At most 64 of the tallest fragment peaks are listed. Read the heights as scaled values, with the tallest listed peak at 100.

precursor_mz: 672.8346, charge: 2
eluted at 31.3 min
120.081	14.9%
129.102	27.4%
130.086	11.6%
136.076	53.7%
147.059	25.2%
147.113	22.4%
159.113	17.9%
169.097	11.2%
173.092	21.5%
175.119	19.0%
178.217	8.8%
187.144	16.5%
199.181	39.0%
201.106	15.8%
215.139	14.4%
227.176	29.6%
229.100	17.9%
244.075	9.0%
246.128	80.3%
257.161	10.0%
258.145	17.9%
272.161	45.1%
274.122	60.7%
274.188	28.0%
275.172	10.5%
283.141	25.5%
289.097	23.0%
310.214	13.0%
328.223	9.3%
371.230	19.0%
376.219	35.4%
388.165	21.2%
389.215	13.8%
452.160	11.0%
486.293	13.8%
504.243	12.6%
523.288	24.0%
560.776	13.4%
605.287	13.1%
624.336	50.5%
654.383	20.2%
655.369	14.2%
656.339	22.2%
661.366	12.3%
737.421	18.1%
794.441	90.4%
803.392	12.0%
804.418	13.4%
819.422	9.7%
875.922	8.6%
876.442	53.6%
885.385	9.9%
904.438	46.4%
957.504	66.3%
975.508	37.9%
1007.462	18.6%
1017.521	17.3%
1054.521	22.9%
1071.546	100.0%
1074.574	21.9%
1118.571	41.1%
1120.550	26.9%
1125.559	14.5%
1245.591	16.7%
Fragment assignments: 147.113 -> y1 +K, 275.172 -> y2 +Q, 376.219 -> y3 +T, 523.288 -> y4 +F, 624.336 -> y5 +T, 737.421 -> y6 +L, 794.441 -> y7 +G, 957.504 -> y8 +Y, 1071.546 -> y9 +N, 1245.591 -> y10 +C[Propionamide], 274.122 -> b2 +VC[Propionamide], 388.165 -> b3 +N, 129.102 -> y1-18, 130.086 -> y1-17, 257.161 -> y2-18, 258.145 -> y2-17, 389.215 -> y7-17^2, 1054.521 -> y9-17, 246.128 -> a2, 187.144 -> internal-LT-28, 215.139 -> internal-LT, 272.161 -> internal-GLT, 289.097 -> internal-C[Propionamide]N, 452.160 -> internal-C[Propionamide]NY, 120.081 -> imm(F), 136.076 -> imm(Y)
Potential peptides:
- VC[Propionamide]NYGLTFTQK (prob. 90%)
Molecular formula: C60H93N15O18S; Share of listed intensity explained: 54%; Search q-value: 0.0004; Protein: Non-selective voltage-gated ion channel VDAC3 (VDAC3, Q9Y277); Protein positions: 64-74; Protein's organism: Homo sapiens; Neutral mass: 1343.655 Da; Stretches of unproven order: none

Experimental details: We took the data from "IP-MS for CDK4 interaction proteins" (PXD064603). The analysed material came from Homo sapiens. Sample conditions: strain: HEK-293T; material: cells; genotype: Flag-CDK4 overexpression; treatment: anti-Flag immunoprecipitation; time: 48 h after transfection; extract: Flag M2-agarose pull-down, SDS-PAGE. Enzyme: trypsin. MS2 spectra: HCD, acquired on Orbitrap Fusion Lumos.